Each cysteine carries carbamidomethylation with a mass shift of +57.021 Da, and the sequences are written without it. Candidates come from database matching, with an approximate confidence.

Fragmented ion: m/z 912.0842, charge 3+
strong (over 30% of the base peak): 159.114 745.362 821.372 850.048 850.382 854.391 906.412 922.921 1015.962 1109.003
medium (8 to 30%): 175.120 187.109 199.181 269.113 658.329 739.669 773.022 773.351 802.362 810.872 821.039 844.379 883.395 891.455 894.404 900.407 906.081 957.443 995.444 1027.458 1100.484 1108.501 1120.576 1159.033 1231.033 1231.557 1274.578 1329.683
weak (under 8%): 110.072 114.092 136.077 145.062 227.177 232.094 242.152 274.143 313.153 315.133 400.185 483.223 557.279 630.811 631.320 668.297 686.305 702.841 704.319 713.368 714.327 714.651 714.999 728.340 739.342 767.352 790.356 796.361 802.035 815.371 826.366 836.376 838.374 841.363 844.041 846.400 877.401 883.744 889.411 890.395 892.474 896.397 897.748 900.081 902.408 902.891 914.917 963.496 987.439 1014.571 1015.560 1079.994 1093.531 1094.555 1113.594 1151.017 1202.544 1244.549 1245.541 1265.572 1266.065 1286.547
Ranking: {"SVSGSTGQWHSESGSFRPDSPGSGNAR": "99%"}
Modifications: none | Mass error: +6.6 ppm | Bond coverage: 17 of 26 | Protein: Fibrinogen alpha chain (FGA, P02671) | Position in protein: 378-404 | Species: Homo sapiens | Measured neutral mass: 2733.231 Da
Labelled peaks: 110.072 is H immonium; 145.062 is internal SG; 159.114 is a2; 175.120 is y1; 187.109 is b2; 232.094 is internal SGS; 274.143 is b3; 313.153 is b4-18; 400.185 is b5-18; 557.279 is y11^2; 630.811 is y12^2; 658.329 is y7; 686.305 is b8-18; 702.841 is y14^2; 704.319 is b8; 728.340 is y8-17; 745.362 is y8; 802.362 is y16-17^2; 810.872 is y16^2; 821.039 is y24^3; 821.372 is y24^3 iso1; 850.048 is y25^3; 850.382 is y25^3 iso1; 854.391 is y17^2; 889.411 is b17^2; 890.395 is b9; 906.081 is parent-18^3; 906.412 is parent-17^3; 922.921 is y18^2; 957.443 is y10; 995.444 is b19^2; 1015.962 is y19^2; 1027.458 is b10; 1079.994 is y20^2; 1108.501 is y21^2; 1109.003 is y21^2 iso1; 1159.033 is y22^2; 1202.544 is y23^2; 1265.572 is y25-18^2; 1266.065 is y25-17^2; 1274.578 is y25^2

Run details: The analysed material came from Homo sapiens. Recorded for this sample: method: Q Exactive, LC-MS/MS. Fragmentation by HCD.